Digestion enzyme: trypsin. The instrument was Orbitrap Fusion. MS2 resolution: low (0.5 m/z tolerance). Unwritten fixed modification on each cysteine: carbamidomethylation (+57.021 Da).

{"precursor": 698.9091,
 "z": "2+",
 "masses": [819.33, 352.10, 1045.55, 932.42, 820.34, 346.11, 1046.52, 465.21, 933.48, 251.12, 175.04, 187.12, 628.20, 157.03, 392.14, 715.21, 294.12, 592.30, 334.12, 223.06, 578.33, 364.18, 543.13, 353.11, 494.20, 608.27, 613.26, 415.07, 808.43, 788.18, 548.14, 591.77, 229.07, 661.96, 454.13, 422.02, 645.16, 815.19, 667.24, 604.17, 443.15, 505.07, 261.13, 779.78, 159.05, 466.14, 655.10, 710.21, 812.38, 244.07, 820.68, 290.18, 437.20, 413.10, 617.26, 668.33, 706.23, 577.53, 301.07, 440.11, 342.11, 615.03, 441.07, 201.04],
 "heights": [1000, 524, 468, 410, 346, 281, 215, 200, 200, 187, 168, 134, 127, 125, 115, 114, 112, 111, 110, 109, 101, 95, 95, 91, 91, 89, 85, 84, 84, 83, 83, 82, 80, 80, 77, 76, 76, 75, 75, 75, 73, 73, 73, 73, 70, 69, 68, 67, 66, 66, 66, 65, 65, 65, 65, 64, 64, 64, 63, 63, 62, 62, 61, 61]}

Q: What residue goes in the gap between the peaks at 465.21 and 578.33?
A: A gap of 113.12 fits leucine or isoleucine (L/I), residue mass 113.08.

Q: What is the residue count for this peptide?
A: Length: 11 residues.

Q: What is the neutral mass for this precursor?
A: 1395.804 Da; that is (m/z − 1.00728) times 2.

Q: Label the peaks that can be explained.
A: 175.04 -> y1 +R, 819.33 -> y6, 932.42 -> y7 +L, 1045.55 -> y8 +L, 592.30 -> y9++ +H, 352.10 -> b3 +TLH, 465.21 -> b4 +L, 578.33 -> b5 +L, 157.03 -> y1-H2O, 604.17 -> y4-NH3, 334.12 -> b3-H2O, 187.12 -> a2, 437.20 -> a4, 159.05 -> Imm-W, 353.11 -> b3 iso1, 466.14 -> b4 iso1, 820.34 -> y6 iso1, 933.48 -> y7 iso1, 1046.52 -> y8 iso1

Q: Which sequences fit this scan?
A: TLHLLPTLWFR 99%

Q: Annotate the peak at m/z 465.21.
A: Peak m/z 465.21 -> b4: the first 4 residues (TLHL), charge 1+.

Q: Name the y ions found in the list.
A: y1, y6, y7, y8 and y9.